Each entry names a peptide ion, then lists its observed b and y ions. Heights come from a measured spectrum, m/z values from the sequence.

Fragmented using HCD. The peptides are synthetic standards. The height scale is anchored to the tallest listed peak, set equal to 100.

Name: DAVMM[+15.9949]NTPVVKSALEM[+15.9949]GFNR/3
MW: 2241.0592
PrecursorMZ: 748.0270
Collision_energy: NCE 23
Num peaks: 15
175.119 8 y1
286.140 54 b3
417.180 8 b4
564.216 8 b5
584.793 23 y10++
634.327 8 y11++
640.287 8 y5
732.387 69 y13++
769.330 15 y6
779.306 15 b7
782.911 23 y14++
839.933 54 y15++
882.414 15 y7
913.450 62 y16++
978.971 100 y17++

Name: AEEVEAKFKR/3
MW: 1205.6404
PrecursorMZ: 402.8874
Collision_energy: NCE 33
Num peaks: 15
175.119 48 y1
201.087 41 b2
289.692 6 y4++
303.214 20 y2
325.211 33 y5++
330.130 4 b3
389.732 23 y6++
439.266 39 y7++
450.282 78 y3
503.788 24 y8++
568.309 14 y9++
578.377 50 y4
649.414 90 y5
778.457 100 y6
877.525 18 y7

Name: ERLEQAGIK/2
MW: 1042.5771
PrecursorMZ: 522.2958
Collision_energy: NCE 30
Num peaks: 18
147.113 65 y1
260.197 10 y2
286.151 5 b2
317.218 14 y3
328.672 5 b5++
364.190 12 b6++
388.255 9 y4
392.701 10 b7++
399.235 1 b3
457.775 52 y8++
516.314 9 y5
528.278 14 b4
645.357 5 y6
656.336 15 b5
727.373 17 b6
758.441 13 y7
784.395 100 b7
897.479 75 b8

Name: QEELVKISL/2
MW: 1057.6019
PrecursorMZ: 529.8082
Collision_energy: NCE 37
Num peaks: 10
132.102 55 y1
219.134 100 y2
258.108 20 b2
332.218 11 y3
387.151 20 b3
460.313 79 y4
500.235 11 b4
559.381 37 y5
672.465 6 y6
801.508 3 y7

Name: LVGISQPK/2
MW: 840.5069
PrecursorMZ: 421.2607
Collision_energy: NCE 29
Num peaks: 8
147.113 6 y1
213.160 19 b2
244.166 36 y2
270.181 5 b3
459.256 12 y4
572.340 4 y5
629.362 100 y6
728.430 9 y7

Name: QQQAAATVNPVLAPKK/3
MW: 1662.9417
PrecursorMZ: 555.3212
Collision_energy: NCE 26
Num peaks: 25
147.113 4 y1
257.124 9 b2
372.261 20 y3
376.755 49 y7++
385.183 1 b3
433.777 34 y8++
443.298 16 y4
456.220 3 b4
483.311 9 y9++
527.257 7 b5
533.835 12 y10++
556.382 41 y5
569.353 29 y11++
598.294 16 b6
604.872 29 y12++
640.390 31 y13++
655.450 12 y6
699.342 25 b7
704.420 17 y14++
752.503 100 y7
798.410 7 b8
866.546 52 y8
912.453 12 b9
965.614 7 y9
1066.662 2 y10

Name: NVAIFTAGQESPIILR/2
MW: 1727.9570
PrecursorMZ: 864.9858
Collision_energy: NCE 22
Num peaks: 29
175.119 18 y1
214.119 33 b2
285.156 88 b3
288.203 30 y2
398.240 63 b4
401.287 19 y3
545.308 21 b5
611.424 38 y5
646.356 24 b6
666.370 9 y12++
698.456 36 y6
717.393 29 b7
722.912 14 y13++
758.430 18 y14++
774.414 14 b8
827.499 41 y7
902.473 15 b9
955.557 24 y8
1012.579 100 y9
1031.516 17 b10
1083.616 49 y10
1118.548 19 b11
1184.663 55 y11
1328.684 6 b13
1331.732 80 y12
1441.769 9 b14
1444.816 12 y13
1515.853 8 y14
1554.853 7 b15